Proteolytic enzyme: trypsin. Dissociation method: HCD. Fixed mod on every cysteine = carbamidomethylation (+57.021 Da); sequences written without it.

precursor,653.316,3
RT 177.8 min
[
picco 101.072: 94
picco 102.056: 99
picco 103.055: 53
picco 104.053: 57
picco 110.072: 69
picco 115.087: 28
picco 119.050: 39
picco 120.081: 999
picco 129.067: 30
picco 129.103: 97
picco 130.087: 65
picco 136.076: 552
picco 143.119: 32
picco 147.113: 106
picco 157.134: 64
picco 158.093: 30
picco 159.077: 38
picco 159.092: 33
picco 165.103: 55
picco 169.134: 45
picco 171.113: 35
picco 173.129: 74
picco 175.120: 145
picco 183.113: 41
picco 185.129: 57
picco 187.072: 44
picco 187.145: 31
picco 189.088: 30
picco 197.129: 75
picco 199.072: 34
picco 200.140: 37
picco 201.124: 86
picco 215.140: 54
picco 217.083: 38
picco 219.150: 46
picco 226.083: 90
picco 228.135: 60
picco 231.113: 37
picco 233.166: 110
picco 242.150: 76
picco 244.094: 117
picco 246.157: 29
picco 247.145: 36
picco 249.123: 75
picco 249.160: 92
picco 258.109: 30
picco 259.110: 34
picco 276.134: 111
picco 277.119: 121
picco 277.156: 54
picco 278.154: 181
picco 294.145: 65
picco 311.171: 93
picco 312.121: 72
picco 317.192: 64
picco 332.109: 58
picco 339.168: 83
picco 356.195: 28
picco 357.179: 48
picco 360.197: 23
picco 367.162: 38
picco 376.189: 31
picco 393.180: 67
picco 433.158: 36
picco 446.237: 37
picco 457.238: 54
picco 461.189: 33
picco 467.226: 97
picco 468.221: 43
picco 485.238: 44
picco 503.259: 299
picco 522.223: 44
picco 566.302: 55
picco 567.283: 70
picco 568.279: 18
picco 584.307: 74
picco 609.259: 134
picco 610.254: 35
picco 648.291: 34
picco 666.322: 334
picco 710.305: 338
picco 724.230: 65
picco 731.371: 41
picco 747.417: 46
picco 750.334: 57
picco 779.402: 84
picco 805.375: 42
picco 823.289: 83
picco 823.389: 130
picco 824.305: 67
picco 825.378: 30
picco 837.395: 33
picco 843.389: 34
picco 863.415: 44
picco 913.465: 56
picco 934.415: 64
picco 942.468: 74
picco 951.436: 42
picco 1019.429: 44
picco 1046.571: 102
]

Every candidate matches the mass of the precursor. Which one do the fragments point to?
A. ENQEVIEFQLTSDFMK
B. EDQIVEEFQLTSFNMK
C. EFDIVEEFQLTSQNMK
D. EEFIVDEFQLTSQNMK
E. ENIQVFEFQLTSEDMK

(E)

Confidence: almost certain
Labelled peaks: 101.072 -> imm Q | 102.056 -> a1 | 104.053 -> imm M | 120.081 -> imm F | 129.103 -> y1-H2O | 130.087 -> y1-NH3 | 147.113 -> y1 | 226.083 -> b2-H2O | 244.094 -> b2 | 278.154 -> y2 | 332.109 -> internal SED | 339.168 -> b3-H2O | 356.195 -> internal NIQ | 357.179 -> b3 | 376.189 -> internal VFE | 393.180 -> y3 | 433.158 -> internal TSED | 467.226 -> b4-H2O | 485.238 -> b4 | 522.223 -> y4 | 566.302 -> b5-H2O | 567.283 -> b5-NH3 | 584.307 -> b5 | 609.259 -> y5 | 710.305 -> y6 | 731.371 -> b6 | 805.375 -> y7-H2O | 823.389 -> y7 | 843.389 -> b7-NH3 | 934.415 -> y8-NH3 | 951.436 -> y8